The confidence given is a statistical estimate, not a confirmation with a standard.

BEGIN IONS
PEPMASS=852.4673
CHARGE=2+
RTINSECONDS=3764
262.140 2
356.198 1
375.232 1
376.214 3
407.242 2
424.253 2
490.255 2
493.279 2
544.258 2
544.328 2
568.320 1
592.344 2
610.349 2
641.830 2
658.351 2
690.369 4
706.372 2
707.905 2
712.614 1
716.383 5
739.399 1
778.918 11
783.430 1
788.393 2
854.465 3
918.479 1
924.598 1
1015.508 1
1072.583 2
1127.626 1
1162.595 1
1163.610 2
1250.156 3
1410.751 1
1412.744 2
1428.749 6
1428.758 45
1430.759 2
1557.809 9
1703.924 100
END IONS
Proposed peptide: FKPGIDKVEISDLDK (prob. 99%)
Molecular formula: C77H126N18O25
Precursor error: +3.5 ppm
Matched intensity: 76%
Bond coverage: 9 of 14
Observed mass: 1702.920 Da
Residues whose order the peaks leave open: P3-D6, V8-E9, D12-L13
Matched peaks:
ion	m/z
y2	262.140
y4	490.255
y6	690.369
y8	918.479
y13	1428.758
y14 2+	778.918
b6	658.351
b10	1127.626
b14	1557.809
y13-H2O	1410.751
y13-NH3 2+	706.372
b3-NH3	356.198
p	1703.924

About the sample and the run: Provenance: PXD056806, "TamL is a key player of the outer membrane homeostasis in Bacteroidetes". Origin (species): Flavobacterium johnsoniae. Enzyme: trypsin. Instrument of acquisition: timsTOF Pro.